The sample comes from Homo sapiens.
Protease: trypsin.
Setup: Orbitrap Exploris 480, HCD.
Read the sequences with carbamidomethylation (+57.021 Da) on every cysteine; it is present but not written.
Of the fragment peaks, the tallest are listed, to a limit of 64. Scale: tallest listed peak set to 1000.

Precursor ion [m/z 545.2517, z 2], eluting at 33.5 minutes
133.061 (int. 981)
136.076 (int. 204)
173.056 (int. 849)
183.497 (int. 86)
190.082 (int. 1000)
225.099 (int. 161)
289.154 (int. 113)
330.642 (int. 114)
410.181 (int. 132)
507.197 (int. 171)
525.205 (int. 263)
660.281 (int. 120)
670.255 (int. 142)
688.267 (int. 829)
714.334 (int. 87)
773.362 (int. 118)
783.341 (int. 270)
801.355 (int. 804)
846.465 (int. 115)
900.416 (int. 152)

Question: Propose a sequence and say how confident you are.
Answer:
1) SHGQDYLVGN	0.99

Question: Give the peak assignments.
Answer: y1 = 133.061 | y2 = 190.082 | y3 = 289.154 | b2 = 225.099 | b4 = 410.181 | b5 = 525.205 | b6 = 688.267 | b7 = 801.355 | b8 = 900.416 | y2-NH3 = 173.056 | b5-H2O = 507.197 | b6-H2O = 670.255 | b7-H2O = 783.341 | a7 = 773.362 | Y immonium = 136.076

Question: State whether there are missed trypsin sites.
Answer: None.